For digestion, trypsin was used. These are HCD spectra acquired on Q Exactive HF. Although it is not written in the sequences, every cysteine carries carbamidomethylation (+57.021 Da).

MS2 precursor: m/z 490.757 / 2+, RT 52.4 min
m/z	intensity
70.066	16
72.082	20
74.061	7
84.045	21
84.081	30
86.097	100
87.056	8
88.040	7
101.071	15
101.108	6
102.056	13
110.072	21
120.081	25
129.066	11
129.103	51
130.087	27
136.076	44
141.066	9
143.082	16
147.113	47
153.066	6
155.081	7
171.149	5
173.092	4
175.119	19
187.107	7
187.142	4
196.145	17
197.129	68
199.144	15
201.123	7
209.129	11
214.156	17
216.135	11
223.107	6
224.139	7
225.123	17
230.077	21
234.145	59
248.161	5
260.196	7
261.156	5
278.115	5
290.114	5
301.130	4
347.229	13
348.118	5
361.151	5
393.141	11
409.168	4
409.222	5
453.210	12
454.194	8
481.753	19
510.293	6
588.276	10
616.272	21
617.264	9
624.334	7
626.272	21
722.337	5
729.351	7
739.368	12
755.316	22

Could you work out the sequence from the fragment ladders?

The precursor at m/z 490.757 with charge 2+ has a neutral mass of 979.499 Da.

y fragments, read from the C-terminus, starting with one water and one proton (19.018):
y1 147.113: +128.095 = K
y2 234.145: +87.032 = S
y3 347.229: +113.084 = L/I
y4 510.293: +163.064 = Y
y5 624.334: +114.041 = N
y6 739.368: +115.034 = D
Subtracting the last y ion from MH+: 241.14 = a gap, perhaps L/I + Q

From these steps alone: [241.14 Da]DNYLSK. L = Leu or Ile.

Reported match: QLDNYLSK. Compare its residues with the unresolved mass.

241.14 = QL (calculated 241.143)
Its calculated mass is 979.497 Da, and the precursor gives 979.499.

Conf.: 0.99
Ions assigned:
mz,ion
84.045,imm. Q-NH3
84.081,imm. K-NH3
86.097,imm. L/I
87.056,imm. N
88.040,imm. D
101.071,a1+
101.108,imm. K
129.103,y1-H2O+
130.087,y1-NH3+
136.076,imm. Y
147.113,y1+
201.123,internal-LS
214.156,a2+
216.135,y2-H2O+
224.139,b2-H2O+
225.123,b2-NH3+
230.077,internal-DN
234.145,y2+
278.115,internal-NY
347.229,y3+
393.141,internal-DNY
453.210,b4-H2O+
454.194,b4-NH3+
481.753,p-H2O++
510.293,y4+
616.272,b5-H2O+
624.334,y5+
722.337,y6-NH3+
729.351,b6-H2O+
739.368,y6+